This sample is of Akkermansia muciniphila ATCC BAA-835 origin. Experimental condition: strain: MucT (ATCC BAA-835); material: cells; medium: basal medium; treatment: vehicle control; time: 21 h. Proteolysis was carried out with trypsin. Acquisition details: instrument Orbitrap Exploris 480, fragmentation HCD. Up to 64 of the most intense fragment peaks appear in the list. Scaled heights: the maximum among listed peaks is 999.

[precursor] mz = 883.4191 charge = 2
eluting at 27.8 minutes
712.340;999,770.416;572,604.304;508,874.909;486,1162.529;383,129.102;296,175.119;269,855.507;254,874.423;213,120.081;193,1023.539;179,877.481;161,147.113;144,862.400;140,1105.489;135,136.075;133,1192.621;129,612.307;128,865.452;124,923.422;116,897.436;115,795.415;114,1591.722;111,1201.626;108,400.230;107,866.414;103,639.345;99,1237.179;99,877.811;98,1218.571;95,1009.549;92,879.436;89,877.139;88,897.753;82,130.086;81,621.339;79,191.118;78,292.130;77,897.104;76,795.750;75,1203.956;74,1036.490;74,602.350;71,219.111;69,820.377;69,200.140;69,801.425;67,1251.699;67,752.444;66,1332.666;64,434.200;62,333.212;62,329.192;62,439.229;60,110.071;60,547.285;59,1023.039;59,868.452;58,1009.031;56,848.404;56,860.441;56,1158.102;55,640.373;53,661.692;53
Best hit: NLDGC[+71.0371]RIGFDLGGSDR (70%)
Observed mass: 1764.824 Da
Peak labels:
712.340;999 y13^2,770.416;572 none,604.304;508 y6,874.909;486 precursor-17^2,1162.529;383 b10,129.102;296 none,175.119;269 y1,855.507;254 none,874.423;213 none,120.081;193 immonium F,1023.539;179 none,877.481;161 none,147.113;144 none,862.400;140 none,1105.489;135 none,136.075;133 none,1192.621;129 none,612.307;128 none,865.452;124 none,923.422;116 y9,897.436;115 none,795.415;114 none,1591.722;111 b15,1201.626;108 none,400.230;107 none,866.414;103 none,639.345;99 none,1237.179;99 none,877.811;98 none,1218.571;95 none,1009.549;92 none,879.436;89 none,877.139;88 none,897.753;82 none,130.086;81 none,621.339;79 none,191.118;78 none,292.130;77 none,897.104;76 none,795.750;75 none,1203.956;74 none,1036.490;74 none,602.350;71 none,219.111;69 none,820.377;69 none,200.140;69 a2,801.425;67 none,1251.699;67 none,752.444;66 none,1332.666;64 none,434.200;62 y4,333.212;62 none,329.192;62 none,439.229;60 none,110.071;60 none,547.285;59 none,1023.039;59 none,868.452;58 none,1009.031;56 none,848.404;56 none,860.441;56 none,1158.102;55 none,640.373;53 none,661.692;53 none